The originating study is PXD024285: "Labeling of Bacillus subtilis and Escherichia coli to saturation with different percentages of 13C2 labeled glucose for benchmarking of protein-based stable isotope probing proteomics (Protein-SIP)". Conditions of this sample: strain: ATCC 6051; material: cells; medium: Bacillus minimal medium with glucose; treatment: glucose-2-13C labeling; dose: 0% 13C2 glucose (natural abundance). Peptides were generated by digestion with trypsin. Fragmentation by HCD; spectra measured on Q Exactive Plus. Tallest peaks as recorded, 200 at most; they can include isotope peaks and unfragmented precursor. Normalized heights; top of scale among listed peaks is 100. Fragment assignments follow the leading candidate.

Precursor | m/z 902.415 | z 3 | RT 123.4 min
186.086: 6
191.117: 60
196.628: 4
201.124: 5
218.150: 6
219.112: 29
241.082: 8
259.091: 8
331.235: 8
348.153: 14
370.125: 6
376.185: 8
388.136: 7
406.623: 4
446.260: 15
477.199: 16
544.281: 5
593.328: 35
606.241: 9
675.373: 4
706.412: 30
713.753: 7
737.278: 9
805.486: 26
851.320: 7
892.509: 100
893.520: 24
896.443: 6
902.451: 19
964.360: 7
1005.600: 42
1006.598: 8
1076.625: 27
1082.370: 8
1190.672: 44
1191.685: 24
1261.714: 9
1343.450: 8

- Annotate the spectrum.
  218.150 y2 +AK | 331.235 y3 +L | 446.260 y4 +D | 593.328 y5 +F | 706.412 y6 +L | 805.486 y7 +V | 892.509 y8 +S | 1005.600 y9 +I | 1076.625 y10 +A | 1190.672 y11 +N | 1261.714 y12 +A | 219.112 b2 +AF | 348.153 b3 +E | 477.199 b4 +E | 606.241 b5 +E | 737.278 b6 +M | 1082.370 b9 +DDD | 1343.450 b11 +FN | 201.124 y2-17 | 191.117 a2 | 186.086 int AN | 241.082 int EE-18 | 259.091 int EE | 370.125 int EEE-18 | 376.185 int LFD | 388.136 int EEE | 893.520 y8 13C | 1006.598 y9 13C | 1191.685 y11 13C

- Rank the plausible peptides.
  AFEEEMDDDFNTANAISVLFDLAK 99%